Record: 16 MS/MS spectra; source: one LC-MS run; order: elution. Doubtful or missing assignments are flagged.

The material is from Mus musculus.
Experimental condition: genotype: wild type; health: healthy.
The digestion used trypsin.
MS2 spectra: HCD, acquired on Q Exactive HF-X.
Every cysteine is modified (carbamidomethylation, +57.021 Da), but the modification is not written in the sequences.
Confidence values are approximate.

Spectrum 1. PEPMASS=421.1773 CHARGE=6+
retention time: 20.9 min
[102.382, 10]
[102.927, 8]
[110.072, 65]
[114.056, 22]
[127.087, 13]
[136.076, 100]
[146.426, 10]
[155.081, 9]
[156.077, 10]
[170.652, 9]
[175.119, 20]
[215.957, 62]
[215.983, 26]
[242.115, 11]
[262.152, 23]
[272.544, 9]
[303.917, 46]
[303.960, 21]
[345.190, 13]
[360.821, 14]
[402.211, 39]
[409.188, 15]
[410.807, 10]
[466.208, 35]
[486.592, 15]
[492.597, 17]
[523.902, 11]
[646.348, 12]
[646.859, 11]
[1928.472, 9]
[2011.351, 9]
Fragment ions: no ion series assigned
Best hit: unassigned

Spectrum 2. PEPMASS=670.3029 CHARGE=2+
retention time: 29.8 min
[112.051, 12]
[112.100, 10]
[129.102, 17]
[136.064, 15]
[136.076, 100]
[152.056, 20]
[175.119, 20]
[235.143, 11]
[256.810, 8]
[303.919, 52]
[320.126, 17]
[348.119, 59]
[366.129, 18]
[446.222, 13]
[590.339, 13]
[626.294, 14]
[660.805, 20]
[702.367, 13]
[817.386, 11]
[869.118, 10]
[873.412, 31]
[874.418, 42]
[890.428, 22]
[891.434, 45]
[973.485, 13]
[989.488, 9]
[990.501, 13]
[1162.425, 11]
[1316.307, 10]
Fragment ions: no ion series assigned
Best hit: unknown

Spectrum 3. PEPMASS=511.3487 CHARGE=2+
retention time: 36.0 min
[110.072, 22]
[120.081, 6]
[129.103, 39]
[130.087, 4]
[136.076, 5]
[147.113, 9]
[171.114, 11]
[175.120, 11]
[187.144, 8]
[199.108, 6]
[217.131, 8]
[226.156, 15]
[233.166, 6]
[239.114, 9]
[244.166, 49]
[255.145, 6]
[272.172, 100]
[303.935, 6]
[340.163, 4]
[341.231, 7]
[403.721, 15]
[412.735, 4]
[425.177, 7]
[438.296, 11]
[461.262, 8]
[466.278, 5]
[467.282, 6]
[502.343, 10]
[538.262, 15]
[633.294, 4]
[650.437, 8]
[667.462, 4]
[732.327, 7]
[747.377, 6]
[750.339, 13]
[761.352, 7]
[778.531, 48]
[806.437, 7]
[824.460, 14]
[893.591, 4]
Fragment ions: no ion series assigned
Best hit: unknown

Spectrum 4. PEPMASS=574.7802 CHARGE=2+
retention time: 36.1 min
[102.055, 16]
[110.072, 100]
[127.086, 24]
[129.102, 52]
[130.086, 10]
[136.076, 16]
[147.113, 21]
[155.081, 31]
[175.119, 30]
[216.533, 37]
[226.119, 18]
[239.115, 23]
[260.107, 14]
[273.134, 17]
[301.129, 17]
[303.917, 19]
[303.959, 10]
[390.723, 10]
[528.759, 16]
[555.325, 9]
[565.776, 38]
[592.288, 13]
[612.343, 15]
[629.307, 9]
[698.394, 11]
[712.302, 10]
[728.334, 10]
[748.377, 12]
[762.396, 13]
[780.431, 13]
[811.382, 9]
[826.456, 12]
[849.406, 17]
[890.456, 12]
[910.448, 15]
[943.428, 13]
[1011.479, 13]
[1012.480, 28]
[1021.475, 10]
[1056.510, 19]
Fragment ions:
m/z 110.072: imm(H)
m/z 565.776: p-H2O^2+
m/z 175.119: y1
m/z 239.115: b2
m/z 136.076: imm(Y)
m/z 910.448: y7
m/z 712.302: y5
m/z 811.382: y6
Best hit: HTVVVYCDR
Confidence: 85%
Other candidates: -
Chemical formula: C49H77N15O15S | Theoretical neutral mass: 1147.5444 Da

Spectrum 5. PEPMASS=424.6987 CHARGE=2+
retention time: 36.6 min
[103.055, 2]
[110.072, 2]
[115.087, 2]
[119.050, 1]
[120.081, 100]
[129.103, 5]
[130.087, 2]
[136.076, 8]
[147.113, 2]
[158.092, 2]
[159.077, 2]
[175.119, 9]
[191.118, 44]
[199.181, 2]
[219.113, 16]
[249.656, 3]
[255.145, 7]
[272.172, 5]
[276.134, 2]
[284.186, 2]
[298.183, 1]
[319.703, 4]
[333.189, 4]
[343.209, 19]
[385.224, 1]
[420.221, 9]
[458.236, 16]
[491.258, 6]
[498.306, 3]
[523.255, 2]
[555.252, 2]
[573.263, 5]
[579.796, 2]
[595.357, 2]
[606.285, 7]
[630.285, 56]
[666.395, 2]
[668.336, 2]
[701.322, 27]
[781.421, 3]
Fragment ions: no ion series assigned
Best hit: unknown
Seems to contain ions of: LLRDPADASGTR, 3+, precursor 424.56. Ions: y1 175.119, y3 333.189, y4 420.221, y5 491.258, b4 498.306, b5 595.357, y6 606.285, b6 666.395, b7 781.421

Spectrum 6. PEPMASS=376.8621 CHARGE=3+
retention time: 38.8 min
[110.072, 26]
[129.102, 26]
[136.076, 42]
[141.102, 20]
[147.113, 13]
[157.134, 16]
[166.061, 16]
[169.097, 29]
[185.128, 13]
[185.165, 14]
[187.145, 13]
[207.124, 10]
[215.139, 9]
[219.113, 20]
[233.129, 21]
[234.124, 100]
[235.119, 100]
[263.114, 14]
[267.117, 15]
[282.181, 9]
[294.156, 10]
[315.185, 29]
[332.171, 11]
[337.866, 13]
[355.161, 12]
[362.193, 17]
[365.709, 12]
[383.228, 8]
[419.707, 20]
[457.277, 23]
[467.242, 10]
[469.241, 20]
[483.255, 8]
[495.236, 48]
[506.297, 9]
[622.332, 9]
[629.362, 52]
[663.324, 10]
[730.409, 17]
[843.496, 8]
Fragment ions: no ion series assigned
Best hit: no peptide assigned
Seems to contain ions of: PHPYPALTPEQKK, 4+, precursor 377.21. Ions: y1 147.113, b2 235.119, b3 332.171, b4 495.236, y5 629.362, b6 663.324, y6 730.409, y7 843.496

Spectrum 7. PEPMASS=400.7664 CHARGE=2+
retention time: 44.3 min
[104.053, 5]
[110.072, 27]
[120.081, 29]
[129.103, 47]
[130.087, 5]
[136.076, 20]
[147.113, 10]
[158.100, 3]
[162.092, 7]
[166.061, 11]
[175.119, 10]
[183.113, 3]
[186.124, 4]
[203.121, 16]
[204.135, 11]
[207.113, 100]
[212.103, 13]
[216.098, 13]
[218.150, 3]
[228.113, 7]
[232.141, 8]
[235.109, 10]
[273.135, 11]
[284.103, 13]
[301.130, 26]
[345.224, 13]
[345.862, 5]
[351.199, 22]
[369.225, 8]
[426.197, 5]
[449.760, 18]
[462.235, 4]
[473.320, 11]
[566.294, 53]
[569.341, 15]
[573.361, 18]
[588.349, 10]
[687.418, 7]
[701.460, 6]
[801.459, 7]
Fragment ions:
m/z 129.103: y1-H2O
m/z 573.361: y5
m/z 147.113: y1
m/z 701.460: y6
m/z 130.087: y1-NH3
m/z 218.150: y2
Best hit: VKLELAK
Confidence: 65%
Other candidates: -

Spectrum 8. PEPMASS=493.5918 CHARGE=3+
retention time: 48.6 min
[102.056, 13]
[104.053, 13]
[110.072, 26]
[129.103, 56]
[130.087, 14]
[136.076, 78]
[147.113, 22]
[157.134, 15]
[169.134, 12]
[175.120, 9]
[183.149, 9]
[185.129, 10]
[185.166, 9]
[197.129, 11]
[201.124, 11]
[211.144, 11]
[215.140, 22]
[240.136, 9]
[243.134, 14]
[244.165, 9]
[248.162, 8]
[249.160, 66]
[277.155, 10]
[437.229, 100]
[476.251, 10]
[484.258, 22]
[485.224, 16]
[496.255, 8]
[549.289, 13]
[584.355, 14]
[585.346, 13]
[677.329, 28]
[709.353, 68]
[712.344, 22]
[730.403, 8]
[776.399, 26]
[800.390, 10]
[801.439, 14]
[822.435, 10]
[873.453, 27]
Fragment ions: no ion series assigned
Best hit: none found

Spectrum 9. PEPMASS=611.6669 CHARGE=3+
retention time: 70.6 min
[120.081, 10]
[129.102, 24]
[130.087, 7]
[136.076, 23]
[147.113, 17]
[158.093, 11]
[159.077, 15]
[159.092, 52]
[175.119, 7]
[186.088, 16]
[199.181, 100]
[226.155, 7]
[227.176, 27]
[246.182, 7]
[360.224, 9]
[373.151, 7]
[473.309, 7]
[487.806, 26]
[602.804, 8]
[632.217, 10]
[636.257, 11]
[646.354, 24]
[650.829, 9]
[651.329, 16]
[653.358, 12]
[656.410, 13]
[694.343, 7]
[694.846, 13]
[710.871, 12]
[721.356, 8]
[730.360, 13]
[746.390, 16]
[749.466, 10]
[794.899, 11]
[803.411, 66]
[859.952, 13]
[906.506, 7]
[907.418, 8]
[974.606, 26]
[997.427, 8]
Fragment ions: no ion series assigned
Best hit: unknown

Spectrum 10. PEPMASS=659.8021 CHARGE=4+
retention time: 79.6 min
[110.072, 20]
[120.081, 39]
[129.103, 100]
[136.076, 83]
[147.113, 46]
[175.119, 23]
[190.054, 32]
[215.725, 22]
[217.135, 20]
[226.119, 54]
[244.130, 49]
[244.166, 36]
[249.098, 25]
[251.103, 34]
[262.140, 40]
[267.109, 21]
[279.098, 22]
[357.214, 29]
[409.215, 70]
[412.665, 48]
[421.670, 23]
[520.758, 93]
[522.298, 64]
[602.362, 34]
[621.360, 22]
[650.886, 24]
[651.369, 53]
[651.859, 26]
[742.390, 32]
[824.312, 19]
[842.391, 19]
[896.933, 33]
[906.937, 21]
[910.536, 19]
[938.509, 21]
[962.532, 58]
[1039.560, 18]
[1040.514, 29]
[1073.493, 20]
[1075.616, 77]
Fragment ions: no ion series assigned
Best hit: none found
Seems to contain ions of: DKLNNLVLFDK, 2+, precursor 659.87. Ions: y1 147.113, b2 244.130, y2 262.140, b3 357.214, y5 621.360, b8 910.536, y8 962.532, y9 1075.616

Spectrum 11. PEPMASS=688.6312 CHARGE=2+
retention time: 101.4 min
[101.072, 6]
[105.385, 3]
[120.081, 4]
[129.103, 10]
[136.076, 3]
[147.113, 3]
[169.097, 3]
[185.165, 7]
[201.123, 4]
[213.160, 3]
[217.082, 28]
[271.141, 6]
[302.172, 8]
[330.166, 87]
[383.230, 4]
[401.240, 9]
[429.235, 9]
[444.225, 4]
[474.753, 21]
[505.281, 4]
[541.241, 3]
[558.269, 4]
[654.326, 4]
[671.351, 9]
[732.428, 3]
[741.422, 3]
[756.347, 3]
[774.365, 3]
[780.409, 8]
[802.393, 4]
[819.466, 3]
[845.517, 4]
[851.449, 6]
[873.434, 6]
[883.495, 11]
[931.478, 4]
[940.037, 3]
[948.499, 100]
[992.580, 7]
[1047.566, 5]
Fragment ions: no ion series assigned
Best hit: none found

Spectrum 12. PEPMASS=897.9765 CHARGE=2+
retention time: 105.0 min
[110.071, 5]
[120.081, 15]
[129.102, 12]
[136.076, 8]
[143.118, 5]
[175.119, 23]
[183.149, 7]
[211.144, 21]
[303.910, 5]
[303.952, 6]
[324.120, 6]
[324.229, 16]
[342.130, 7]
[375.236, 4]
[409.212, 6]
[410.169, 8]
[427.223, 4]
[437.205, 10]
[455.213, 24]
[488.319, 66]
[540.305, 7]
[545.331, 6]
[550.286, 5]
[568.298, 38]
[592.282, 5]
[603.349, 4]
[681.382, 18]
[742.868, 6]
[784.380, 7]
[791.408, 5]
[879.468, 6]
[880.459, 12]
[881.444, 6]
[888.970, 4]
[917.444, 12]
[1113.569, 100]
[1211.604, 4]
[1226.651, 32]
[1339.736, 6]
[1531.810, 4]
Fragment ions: no ion series assigned
Best hit: no confident match

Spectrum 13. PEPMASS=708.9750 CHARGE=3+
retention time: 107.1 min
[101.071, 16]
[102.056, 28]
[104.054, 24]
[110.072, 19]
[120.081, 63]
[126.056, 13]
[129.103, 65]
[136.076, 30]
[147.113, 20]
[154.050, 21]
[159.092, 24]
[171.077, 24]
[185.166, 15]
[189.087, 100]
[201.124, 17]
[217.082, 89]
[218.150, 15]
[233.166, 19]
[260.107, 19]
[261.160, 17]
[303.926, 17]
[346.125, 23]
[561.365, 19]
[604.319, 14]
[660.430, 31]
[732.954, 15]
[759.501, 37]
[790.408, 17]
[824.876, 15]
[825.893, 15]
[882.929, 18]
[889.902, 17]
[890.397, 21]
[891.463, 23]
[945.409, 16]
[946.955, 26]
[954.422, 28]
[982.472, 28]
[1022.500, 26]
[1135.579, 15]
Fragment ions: no ion series assigned
Best hit: none found

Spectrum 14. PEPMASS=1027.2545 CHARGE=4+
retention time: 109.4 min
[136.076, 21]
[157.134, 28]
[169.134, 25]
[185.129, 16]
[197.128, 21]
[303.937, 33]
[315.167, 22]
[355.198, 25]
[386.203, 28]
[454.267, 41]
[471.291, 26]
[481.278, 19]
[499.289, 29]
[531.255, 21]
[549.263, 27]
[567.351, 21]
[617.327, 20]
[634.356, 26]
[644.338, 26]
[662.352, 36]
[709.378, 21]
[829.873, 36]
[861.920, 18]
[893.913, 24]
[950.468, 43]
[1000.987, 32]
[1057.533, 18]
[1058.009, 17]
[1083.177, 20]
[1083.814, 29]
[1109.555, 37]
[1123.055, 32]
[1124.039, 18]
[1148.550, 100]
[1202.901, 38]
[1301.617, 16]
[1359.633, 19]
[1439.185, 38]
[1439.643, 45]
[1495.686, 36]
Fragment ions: no ion series assigned
Best hit: unassigned

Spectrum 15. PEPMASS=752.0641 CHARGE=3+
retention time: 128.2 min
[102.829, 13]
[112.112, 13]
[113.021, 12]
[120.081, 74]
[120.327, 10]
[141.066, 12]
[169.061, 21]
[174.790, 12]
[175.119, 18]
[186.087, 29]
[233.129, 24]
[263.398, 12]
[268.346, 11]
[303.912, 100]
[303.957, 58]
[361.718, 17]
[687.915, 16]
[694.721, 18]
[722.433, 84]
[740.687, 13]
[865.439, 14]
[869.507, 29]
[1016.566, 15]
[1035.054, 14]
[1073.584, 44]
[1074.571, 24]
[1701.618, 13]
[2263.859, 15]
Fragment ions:
m/z 722.433: y6
m/z 120.081: imm(F)
m/z 1073.584: y9
m/z 869.507: y7
m/z 186.087: b2
m/z 169.061: b2-NH3
m/z 175.119: y1
m/z 361.718: y6^2+
m/z 1016.566: y8
m/z 1035.054: y18^2+
Best hit: ANPYSSFSTLLGFFPSIIHR
Confidence: 90%
Other candidates: -
Chemical formula: C107H156N26O28 | Theoretical neutral mass: 2253.1582 Da

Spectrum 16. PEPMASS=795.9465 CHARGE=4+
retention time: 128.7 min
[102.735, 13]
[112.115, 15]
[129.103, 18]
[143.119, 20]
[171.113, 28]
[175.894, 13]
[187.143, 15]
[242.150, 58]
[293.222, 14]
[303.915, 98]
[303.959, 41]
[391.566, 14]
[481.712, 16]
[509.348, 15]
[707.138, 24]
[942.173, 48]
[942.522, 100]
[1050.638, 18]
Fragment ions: no ion series assigned
Best hit: no confident match